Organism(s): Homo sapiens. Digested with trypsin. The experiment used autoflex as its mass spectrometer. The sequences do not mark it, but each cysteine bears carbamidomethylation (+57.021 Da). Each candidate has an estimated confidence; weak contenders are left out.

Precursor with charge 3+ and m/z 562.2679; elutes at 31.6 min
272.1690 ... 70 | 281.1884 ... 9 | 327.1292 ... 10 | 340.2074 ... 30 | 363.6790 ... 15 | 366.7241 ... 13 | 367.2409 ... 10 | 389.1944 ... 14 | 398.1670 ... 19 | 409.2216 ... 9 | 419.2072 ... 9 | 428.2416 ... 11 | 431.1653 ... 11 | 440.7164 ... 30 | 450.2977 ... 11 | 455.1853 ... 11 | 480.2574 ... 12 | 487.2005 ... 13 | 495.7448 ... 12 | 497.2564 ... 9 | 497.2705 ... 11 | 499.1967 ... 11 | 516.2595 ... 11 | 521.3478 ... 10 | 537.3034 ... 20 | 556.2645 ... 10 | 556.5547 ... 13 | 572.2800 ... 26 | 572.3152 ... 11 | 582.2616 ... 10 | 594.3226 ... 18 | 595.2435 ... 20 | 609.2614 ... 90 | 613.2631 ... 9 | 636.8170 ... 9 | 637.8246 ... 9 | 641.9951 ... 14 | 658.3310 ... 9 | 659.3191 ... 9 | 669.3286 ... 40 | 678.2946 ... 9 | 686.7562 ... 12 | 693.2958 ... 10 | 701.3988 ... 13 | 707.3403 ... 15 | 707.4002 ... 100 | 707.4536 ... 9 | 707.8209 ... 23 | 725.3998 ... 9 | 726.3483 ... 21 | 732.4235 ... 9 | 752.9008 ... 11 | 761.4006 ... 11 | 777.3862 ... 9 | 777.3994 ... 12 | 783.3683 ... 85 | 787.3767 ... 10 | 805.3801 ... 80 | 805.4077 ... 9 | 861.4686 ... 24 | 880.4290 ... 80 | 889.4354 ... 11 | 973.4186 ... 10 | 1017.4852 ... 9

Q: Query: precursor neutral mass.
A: Subtract 1.00728 from the m/z and multiply the result by 3: 1683.782 Da.

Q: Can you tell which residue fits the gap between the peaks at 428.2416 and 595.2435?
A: The spacing comes out at 167.0019. That corresponds to serine (S) with phosphorylation, residue mass 166.9984.

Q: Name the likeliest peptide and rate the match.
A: GEKLS[+79.9663]PLPGGPGAGDPR (confidence 0.99)

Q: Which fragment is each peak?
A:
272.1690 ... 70 y2 | 281.1884 ... 9 none | 327.1292 ... 10 none | 340.2074 ... 30 none | 363.6790 ... 15 y8^2 | 366.7241 ... 13 none | 367.2409 ... 10 none | 389.1944 ... 14 none | 398.1670 ... 19 int(PGAGD) | 409.2216 ... 9 none | 419.2072 ... 9 none | 428.2416 ... 11 b4 | 431.1653 ... 11 none | 440.7164 ... 30 y10^2 | 450.2977 ... 11 none | 455.1853 ... 11 none | 480.2574 ... 12 none | 487.2005 ... 13 none | 495.7448 ... 12 none | 497.2564 ... 9 y11^2 | 497.2705 ... 11 b5-98 | 499.1967 ... 11 none | 516.2595 ... 11 none | 521.3478 ... 10 none | 537.3034 ... 20 none | 556.2645 ... 10 prec-18^3 | 556.5547 ... 13 none | 572.2800 ... 26 y6 | 572.3152 ... 11 b13-98^2 | 582.2616 ... 10 none | 594.3226 ... 18 b6-98 | 595.2435 ... 20 b5 | 609.2614 ... 90 none | 613.2631 ... 9 none | 636.8170 ... 9 none | 637.8246 ... 9 none | 641.9951 ... 14 none | 658.3310 ... 9 b15-98^2 | 659.3191 ... 9 none | 669.3286 ... 40 y7 | 678.2946 ... 9 none | 686.7562 ... 12 none | 693.2958 ... 10 none | 701.3988 ... 13 none | 707.3403 ... 15 none | 707.4002 ... 100 b7-98 | 707.4536 ... 9 none | 707.8209 ... 23 none | 725.3998 ... 9 none | 726.3483 ... 21 y8 | 732.4235 ... 9 none | 752.9008 ... 11 none | 761.4006 ... 11 none | 777.3862 ... 9 a7 | 777.3994 ... 12 none | 783.3683 ... 85 y9 | 787.3767 ... 10 b7-18 | 805.3801 ... 80 b7 | 805.4077 ... 9 none | 861.4686 ... 24 b9-98 | 880.4290 ... 80 y10 | 889.4354 ... 11 none | 973.4186 ... 10 none | 1017.4852 ... 9 none